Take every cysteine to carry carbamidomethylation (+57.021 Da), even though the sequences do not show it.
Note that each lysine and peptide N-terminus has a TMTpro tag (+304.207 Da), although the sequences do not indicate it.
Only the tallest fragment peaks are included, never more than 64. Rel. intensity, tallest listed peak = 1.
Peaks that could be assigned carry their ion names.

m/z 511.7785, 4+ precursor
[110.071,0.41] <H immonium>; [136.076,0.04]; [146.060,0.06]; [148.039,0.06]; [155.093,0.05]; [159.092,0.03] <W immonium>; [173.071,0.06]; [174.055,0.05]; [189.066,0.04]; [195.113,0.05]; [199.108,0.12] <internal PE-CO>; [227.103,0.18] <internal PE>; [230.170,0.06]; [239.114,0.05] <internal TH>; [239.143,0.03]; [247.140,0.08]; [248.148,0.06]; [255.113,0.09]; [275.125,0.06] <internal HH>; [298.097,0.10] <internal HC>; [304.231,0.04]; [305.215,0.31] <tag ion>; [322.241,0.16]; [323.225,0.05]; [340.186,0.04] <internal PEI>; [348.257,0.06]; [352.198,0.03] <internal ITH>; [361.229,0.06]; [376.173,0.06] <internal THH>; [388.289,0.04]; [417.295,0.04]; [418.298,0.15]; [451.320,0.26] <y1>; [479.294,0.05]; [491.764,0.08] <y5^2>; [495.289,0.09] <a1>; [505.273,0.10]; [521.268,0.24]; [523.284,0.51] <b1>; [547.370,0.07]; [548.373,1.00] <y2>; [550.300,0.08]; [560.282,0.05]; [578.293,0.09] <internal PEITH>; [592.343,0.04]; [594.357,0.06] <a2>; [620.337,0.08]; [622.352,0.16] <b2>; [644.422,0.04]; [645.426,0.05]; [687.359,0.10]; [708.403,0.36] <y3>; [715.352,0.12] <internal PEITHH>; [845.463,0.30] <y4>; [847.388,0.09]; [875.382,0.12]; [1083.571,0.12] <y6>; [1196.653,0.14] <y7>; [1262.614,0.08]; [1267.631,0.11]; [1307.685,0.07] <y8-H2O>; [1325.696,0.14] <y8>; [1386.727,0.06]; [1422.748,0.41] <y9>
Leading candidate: W(diox)VPEITHHCPK
Match probability: 90%
Alternative assignments: nothing close
Intensity explained: 66% | Backbone bonds with an ion: 10 of 10 | Protein match: Cell division control protein 42 homolog (Cdc42, Q8CFN2) | Observed mass: 2043.085 Da | Order not fixed by the main ion series: none

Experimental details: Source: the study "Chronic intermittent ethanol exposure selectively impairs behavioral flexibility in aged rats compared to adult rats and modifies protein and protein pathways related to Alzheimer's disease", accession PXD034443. In terms of species, the sample is from Rattus norvegicus. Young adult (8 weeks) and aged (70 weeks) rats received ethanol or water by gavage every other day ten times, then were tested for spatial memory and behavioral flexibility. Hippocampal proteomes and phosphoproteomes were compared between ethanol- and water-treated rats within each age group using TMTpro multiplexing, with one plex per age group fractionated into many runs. Sample details: material: hippocampus; time: young adult (8 weeks old at start); tmt mix: ethanol gavage and water gavage rats; fraction: 10. Enzymatic digestion was performed using trypsin. Analysis was carried out on Q Exactive HF.